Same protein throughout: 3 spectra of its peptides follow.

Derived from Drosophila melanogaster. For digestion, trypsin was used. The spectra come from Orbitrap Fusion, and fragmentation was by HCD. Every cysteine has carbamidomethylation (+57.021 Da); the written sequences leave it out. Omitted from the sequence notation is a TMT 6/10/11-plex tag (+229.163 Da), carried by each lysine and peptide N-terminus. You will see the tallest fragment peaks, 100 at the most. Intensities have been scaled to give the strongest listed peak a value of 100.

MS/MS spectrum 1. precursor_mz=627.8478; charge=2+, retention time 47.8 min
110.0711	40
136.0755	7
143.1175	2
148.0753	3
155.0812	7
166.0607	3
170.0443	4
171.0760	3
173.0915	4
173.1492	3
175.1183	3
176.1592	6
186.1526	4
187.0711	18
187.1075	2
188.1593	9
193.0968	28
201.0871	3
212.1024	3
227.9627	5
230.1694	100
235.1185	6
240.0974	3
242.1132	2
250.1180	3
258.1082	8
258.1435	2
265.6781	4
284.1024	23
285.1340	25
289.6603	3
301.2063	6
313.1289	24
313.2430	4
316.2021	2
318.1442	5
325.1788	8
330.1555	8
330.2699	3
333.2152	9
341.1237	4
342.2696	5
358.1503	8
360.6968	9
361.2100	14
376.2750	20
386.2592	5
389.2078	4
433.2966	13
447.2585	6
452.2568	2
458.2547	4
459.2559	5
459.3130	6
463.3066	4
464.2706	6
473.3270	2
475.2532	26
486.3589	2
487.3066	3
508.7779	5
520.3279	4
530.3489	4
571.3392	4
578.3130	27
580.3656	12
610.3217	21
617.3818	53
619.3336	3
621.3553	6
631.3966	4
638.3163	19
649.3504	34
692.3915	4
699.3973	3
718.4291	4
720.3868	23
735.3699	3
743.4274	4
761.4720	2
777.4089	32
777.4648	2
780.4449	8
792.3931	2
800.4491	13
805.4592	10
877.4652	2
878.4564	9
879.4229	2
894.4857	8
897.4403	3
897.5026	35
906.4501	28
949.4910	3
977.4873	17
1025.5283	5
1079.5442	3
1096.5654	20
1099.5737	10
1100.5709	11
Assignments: 230.1694: cleaved tag, 617.3818: y4, 475.2532: b2, 610.3217: a3, 376.2750: y1, 638.3163: b3, 361.2100: b1, 333.2152: a1, 894.4857: y6, 780.4449: y5, 136.0755: Y immonium, 447.2585: a2, 318.1442: internal-YPG, 463.3066: y2, 520.3279: y3, 619.3336: parent-NH3++, 735.3699: b4, 792.3931: b5, 877.4652: y6-NH3, 242.1132: internal-PGS, 879.4229: b6
Assignment: MNYPGSK
Est. probability: 0.99
Not ruled out: n/a

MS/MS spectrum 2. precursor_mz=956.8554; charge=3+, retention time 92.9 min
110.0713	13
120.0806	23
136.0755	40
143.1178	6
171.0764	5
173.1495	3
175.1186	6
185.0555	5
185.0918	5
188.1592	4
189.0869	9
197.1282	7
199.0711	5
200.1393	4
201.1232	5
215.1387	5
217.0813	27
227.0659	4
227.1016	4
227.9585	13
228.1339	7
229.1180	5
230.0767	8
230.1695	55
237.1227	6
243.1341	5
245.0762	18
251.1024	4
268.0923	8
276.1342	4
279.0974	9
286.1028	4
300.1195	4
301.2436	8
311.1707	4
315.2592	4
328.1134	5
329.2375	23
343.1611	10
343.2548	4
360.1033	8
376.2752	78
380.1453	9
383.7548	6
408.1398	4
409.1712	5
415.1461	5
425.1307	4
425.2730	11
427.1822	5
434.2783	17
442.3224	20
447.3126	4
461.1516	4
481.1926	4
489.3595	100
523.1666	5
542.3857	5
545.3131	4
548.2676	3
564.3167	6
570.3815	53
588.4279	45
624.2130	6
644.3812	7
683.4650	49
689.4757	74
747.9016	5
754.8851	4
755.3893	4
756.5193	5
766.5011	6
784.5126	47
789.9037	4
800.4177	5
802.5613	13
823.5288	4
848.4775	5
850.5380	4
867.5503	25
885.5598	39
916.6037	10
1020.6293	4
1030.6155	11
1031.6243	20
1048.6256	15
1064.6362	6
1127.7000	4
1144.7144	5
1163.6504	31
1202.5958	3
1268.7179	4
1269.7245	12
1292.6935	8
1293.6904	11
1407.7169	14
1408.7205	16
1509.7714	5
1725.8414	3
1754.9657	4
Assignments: 489.3595: y2, 376.2752: y1, 689.4757: y4, 230.1695: cleaved tag, 570.3815: b3, 683.4650: b4, 784.5126: b5, 588.4279: y3, 136.0755: Y immonium, 885.5598: b6, 1163.6504: b8, 217.0813: internal-DT, 867.5503: b6-H2O, 329.2375: b1, 442.3224: b2, 1031.6243: y7, 245.0762: internal-DE, 1408.7205: b10 13C, 1048.6256: b7, 1407.7169: b10, 802.5613: y5, 1030.6155: b7-H2O, 1293.6904: b9 13C, 343.1611: internal-LDN, 916.6037: y6, 189.0869: internal-TS, 279.0974: internal-YD, 380.1453: internal-TYD, 1292.6935: b9, 230.0767: internal-DN, 360.1033: internal-DED, 301.2436: a1, 197.1282: internal-LT-H2O, 228.1339: internal-NL, 766.5011: b5-H2O, 542.3857: a3, 523.1666: internal-YDED, 215.1387: internal-LT, 756.5193: a5, 229.1180: internal-LD, 171.0764: internal-TS-H2O, 201.1232: internal-TV, 1144.7144: y8, 199.0711: internal-DT-H2O, 243.1341: internal-EL, 1020.6293: a7, 200.1393: internal-NL-CO, 481.1926: internal-TTYD, 461.1516: internal-DEDT, 251.1024: internal-YD-CO, 227.0659: internal-DE-H2O, 408.1398: internal-YDE
Assignment: VLQLTTYDEDTSELDNLTVLK
Est. probability: 0.99
Not ruled out: n/a

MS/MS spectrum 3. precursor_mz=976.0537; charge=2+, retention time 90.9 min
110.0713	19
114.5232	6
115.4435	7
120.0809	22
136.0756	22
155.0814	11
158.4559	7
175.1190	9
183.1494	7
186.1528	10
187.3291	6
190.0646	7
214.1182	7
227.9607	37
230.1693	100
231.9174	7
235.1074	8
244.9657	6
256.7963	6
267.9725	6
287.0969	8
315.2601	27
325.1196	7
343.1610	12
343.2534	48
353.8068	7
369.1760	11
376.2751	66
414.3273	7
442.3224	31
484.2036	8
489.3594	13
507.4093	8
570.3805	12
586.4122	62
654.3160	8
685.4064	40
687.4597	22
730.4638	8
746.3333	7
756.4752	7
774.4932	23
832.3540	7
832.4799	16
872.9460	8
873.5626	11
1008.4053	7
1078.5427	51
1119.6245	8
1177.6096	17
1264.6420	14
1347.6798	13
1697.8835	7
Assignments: 230.1693: cleaved tag, 376.2751: y1, 586.4122: y3, 1078.5427: b7, 343.2534: b1, 685.4064: b4, 442.3224: b2, 315.2601: a1, 774.4932: y5, 687.4597: y4, 120.0809: F immonium, 1177.6096: b8, 832.4799: b5, 1264.6420: b9, 489.3594: y2, 1347.6798: b10-H2O, 343.1610: internal-VQD, 570.3805: b3, 873.5626: y6, 1119.6245: y8, 414.3273: a2, 756.4752: y5-H2O
Assignment: IVQDFMDVSTPLK
Est. probability: 0.99
Not ruled out: n/a

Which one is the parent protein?
Vinculin (Vinc, O46037).

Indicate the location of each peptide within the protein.
VLQLTTYDEDTSELDNLTVLK (246-266), IVQDFMDVSTPLK (480-492), MNYPGSK (569-575).

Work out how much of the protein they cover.
They cover 41 of 961 residues (4%).